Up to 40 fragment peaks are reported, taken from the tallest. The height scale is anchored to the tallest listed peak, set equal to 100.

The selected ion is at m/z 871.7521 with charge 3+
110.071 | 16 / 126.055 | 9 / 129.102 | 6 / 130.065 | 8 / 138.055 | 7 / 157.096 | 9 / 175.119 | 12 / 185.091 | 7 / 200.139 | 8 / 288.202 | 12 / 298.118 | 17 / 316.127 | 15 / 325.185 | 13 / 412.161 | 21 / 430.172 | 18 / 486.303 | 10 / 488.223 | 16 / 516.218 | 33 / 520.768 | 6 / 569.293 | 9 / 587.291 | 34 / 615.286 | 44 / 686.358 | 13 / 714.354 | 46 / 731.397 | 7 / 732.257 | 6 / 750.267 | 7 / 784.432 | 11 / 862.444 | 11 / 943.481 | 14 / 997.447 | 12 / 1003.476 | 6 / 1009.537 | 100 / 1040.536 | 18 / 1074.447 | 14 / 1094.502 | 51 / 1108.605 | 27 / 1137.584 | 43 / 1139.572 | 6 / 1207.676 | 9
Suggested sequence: SPSSC(+57.02)GSSPLNITSTPPPDASSPGGKK
Match confidence: 0.90
Alternatives: none found
Elemental formula: C108H177N31O42S
Calculated mass: 2612.2388 Da
Precursor mass error: -1.7 ppm
Matched intensity: 23%
Cleavages seen: 8 of 26
Source protein: Basic helix-loop-helix ARNT-like protein 1 (BMAL1, O00327)
Order not shown by the fragments: S1-P2, S3-S8, P9-N11, I12-T15, P18-D19, A20-S22, P23-K27
Interpreted peaks: 486.303 -> y5; 731.397 -> y8; 943.481 -> y10; 1040.536 -> y11; 520.768 -> y11(2+); 1137.584 -> y12; 569.293 -> y12(2+); 185.091 -> b2; 750.267 -> b8; 1074.447 -> b11; 129.102 -> y1-18; 732.257 -> b8-18; 157.096 -> a2; 325.185 -> internal-PLN

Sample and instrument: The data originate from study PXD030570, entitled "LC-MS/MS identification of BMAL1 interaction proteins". In terms of species, the sample is from Homo sapiens. Proteins were subjected to digestion with trypsin. Precursors were fragmented using HCD; instrument: Q Exactive.